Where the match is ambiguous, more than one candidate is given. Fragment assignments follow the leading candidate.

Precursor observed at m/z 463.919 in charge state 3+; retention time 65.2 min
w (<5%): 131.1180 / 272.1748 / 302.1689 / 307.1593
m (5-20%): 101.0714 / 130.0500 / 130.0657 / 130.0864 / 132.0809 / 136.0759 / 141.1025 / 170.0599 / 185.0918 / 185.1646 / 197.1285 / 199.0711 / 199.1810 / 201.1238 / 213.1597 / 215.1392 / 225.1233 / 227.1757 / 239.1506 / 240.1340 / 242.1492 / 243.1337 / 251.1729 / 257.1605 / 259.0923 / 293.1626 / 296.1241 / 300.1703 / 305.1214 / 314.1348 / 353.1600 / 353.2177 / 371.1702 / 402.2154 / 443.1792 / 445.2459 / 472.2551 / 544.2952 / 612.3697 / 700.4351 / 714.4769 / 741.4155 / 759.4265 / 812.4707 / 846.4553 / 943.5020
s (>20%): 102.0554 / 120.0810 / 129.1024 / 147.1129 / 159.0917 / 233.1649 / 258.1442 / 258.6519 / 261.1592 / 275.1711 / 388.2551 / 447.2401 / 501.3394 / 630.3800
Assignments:
| m/z | ion |
|---|---|
| 101.07 | immonium Q |
| 102.06 | immonium E |
| 120.08 | immonium F |
| 129.10 | y1-H2O |
| 130.09 | y1-NH3 |
| 147.11 | y1 |
| 159.09 | immonium W |
| 185.09 | int PS |
| 199.18 | int LL-CO |
| 215.14 | int EL-CO |
| 225.12 | int EL-H2O |
| 227.18 | int LL |
| 233.16 | a2 |
| 242.15 | int LQ |
| 243.13 | int EL |
| 251.17 | y4++ |
| 257.16 | y2-H2O |
| 258.14 | y2-NH3 |
| 259.09 | int EE |
| 261.16 | b2 |
| 272.17 | int LW-CO |
| 275.17 | y2 |
| 296.12 | int PSE-H2O |
| 300.17 | int LW |
| 314.13 | int PSE |
| 353.16 | int WPS-H2O |
| 371.17 | int WPS |
| 388.26 | y3 |
| 443.18 | int PSEE |
| 447.24 | b3 |
| 472.26 | y8++ |
| 501.34 | y4 |
| 544.30 | b4 |
| 612.37 | y5-H2O |
| 630.38 | y5 |
| 741.42 | y6-H2O |
| 759.43 | y6 |
| 846.46 | y7 |
| 943.50 | y8 |
Peptide: FLWPSEELLQK 0.99
Theoretical neutral mass: 1388.7340 Da | Share of listed intensity explained: 78% | Backbone bonds with an ion: 9 of 10 | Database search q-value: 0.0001 | Organism: Psylliodes chrysocephalus | Measured neutral mass: 1388.735 Da | Order not shown by the fragments: F1-L2

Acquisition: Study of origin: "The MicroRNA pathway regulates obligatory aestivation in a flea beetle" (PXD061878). The origin of the sample is Psylliodes chrysocephalus. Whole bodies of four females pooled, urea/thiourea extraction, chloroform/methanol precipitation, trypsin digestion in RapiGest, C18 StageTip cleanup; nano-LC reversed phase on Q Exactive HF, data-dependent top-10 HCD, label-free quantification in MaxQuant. Experimental condition: material: whole body, adult females (pool of 4). Proteolytic enzyme: trypsin. MS/MS fragmentation: HCD.